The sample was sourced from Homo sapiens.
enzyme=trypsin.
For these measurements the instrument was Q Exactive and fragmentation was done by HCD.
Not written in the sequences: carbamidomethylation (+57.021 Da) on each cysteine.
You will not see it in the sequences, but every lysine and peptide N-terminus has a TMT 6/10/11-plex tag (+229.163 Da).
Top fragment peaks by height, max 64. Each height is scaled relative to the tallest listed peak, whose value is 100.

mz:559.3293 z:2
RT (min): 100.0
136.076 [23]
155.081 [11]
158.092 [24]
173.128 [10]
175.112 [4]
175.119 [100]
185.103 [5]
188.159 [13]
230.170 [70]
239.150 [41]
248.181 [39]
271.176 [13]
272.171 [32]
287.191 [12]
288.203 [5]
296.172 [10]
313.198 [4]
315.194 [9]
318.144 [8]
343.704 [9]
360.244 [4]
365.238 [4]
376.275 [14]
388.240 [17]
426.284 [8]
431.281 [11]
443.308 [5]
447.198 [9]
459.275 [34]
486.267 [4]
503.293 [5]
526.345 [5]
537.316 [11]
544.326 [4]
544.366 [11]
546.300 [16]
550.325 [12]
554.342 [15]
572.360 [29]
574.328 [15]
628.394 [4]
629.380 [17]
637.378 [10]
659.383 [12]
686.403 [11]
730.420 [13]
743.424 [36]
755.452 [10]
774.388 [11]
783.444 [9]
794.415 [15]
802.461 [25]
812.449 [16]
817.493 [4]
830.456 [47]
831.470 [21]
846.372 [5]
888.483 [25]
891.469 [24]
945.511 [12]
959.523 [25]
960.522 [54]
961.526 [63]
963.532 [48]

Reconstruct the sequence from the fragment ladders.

The neutral mass is 1116.644 Da for the 2+ precursor at m/z 559.3293.

The y ladder begins at 19.018 (water plus a proton) and is read from the C-terminus:
y1 175.119: +156.101 = R
y2 288.203: +113.084 = L/I
y? 546.300: +258.097 = a gap consistent with E + E
y? 659.383: +113.083 = L/I
y? 730.420: +71.037 = A
y? 831.470: +101.050 = T
Between the last y ion and the whole peptide (MH+): 286.18 = G with the terminal +229.16

b-ion series, N-terminus onward, starting at 1.007 (a proton):
b1 287.191: +286.184 = G with the terminal +229.16
b2 388.240: +101.049 = T
b3 459.275: +71.035 = A
b4 572.360: +113.085 = L/I
b5 629.380: +57.020 = G
b6 686.403: +57.023 = G
b7 743.424: +57.021 = G
b8 830.456: +87.032 = S
From the final b ion to the whole peptide (MH+ minus water): 269.18 = a gap that may be L/I + R (this step gives no order)

Match: GTALGGGSIR, calculated mass 1116.645 Da. The masses do not tell L from I, so that choice is not read from the ladders.

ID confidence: 99%
Annotation: 175.119 = y_1, 230.170 = cleaved tag, 830.456 = b_8, 743.424 = b_7, 459.275 = b_3, 572.360 = b_4, 802.461 = a_8, 158.092 = y_1-NH3, 831.470 = y_9, 388.240 = b_2, 629.380 = b_5, 812.449 = b_8-H2O, 546.300 = y_6, 730.420 = y_8, 271.176 = y_2-NH3, 659.383 = y_7, 287.191 = b_1, 550.325 = precursor-H2O++, 431.281 = a_3, 544.366 = a_4, 686.403 = b_6, 288.203 = y_2, 360.244 = a_2